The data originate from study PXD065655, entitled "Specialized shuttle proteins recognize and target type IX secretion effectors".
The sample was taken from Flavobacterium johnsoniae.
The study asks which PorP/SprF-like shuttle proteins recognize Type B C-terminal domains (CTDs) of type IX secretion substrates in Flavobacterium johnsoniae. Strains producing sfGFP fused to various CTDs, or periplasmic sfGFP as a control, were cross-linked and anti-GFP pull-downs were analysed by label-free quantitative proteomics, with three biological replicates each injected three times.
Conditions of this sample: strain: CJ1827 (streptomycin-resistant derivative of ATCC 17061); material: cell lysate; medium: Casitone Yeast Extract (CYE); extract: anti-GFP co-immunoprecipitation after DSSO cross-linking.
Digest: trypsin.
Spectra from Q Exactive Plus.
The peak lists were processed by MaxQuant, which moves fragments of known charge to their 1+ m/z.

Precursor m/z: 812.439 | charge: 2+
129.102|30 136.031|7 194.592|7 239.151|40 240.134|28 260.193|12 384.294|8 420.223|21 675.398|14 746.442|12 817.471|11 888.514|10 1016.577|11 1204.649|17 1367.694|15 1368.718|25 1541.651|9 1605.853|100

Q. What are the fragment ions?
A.
y2 +IK 260.193
y6 675.398
y7 +A 746.442
y8 +A 817.471
y9 +A 888.514
y10 +Q 1016.577
y12 +ST 1204.649
y13 +Y 1367.694
b3 +QKY 420.223
y1-18 129.102
b2-18 239.151
b2-17 240.134

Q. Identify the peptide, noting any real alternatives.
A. QKYSTQAAASITNIK - 99%